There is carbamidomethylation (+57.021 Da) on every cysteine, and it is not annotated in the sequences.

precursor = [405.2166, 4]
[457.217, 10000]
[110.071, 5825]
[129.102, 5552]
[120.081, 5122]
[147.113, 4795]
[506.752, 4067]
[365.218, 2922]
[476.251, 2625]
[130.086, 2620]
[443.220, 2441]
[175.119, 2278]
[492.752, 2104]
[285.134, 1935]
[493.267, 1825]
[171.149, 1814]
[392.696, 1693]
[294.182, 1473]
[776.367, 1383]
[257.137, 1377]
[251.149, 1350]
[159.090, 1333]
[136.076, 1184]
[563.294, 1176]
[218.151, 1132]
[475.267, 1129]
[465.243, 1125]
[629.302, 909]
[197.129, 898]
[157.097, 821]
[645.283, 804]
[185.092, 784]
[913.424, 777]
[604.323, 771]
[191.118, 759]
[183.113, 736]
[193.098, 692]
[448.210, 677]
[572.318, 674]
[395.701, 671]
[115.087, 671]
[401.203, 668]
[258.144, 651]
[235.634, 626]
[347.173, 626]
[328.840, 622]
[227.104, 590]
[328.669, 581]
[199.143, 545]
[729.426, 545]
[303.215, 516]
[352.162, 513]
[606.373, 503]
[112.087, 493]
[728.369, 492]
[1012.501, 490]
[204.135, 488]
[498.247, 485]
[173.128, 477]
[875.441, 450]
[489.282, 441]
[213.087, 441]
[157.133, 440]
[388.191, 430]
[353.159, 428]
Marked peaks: y1 +K (147.113), y2 +F (294.182), y3 +A (365.218), y3++ (183.113), b2 +HF (285.134), b5++ +SQR (328.669), b6++ +Q (392.696), b7 +E (913.424), b7++ (457.217), b8 +V (1012.501), b8++ (506.752), b9++ +L (563.294), y1-H2O (129.102), y1-NH3 (130.086), y4-H2O (475.267), y4-NH3 (476.251), b7-H2O++ (448.210), a2 (257.137), internal QAF (347.173), H immonium (110.071), R-NH3 immonium (112.087), F immonium (120.081)
Proposed peptide: HFSQRQEVLQAFK
Confidence in the match: 0.99
Next best: -
Modifications: none
Molecular formula: C73H112N22O20
Mass error: -3.1 ppm
Bonds covered: 9 of 12
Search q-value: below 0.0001
Measured neutral mass: 1616.837 Da

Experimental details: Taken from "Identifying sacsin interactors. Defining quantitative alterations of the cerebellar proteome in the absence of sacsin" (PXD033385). Species in the dataset: Homo sapiens and Mus musculus. Conditions of this sample: strain: C57BL/6; material: cerebellum; genotype: wild type; extract: whole tissue lysate (8 M urea); method: Orbitrap Exploris 480. The protease used was trypsin. Peptides were fragmented with HCD.